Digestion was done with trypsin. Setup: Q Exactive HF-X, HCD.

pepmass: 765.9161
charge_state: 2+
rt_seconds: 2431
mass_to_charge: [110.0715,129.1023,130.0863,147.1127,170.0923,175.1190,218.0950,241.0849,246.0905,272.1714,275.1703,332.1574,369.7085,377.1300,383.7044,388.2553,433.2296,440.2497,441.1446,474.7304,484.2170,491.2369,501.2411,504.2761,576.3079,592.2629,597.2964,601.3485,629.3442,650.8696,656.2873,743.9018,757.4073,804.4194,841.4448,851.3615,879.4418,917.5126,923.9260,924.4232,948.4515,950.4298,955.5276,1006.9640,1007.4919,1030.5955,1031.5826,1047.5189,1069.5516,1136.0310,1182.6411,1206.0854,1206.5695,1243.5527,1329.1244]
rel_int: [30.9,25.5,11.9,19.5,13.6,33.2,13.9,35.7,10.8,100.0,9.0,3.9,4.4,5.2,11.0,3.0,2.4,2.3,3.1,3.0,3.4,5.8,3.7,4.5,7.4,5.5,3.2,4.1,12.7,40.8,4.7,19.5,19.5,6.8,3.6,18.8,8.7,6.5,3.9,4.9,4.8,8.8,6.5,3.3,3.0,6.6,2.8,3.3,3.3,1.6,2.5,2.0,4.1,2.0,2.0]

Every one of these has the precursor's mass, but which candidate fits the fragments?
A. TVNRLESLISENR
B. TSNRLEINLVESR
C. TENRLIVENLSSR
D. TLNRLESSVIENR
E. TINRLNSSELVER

Option C, TENRLIVENLSSR. b and y ions matched in the spectrum: 1 for A, 1 for B, 10 for C, 2 for D and 1 for E.

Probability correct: 99%
Fragment ions: {"y1": 175.12, "y3-17": 332.16, "b4-17": 484.22, "b4": 501.24, "y5": 576.31, "b5-17": 597.30, "y11^2": 650.87, "precursor-17^2": 757.41, "y7": 804.42, "y8": 917.51, "b8": 955.53, "y9": 1030.60, "b9": 1069.55, "b10": 1182.64}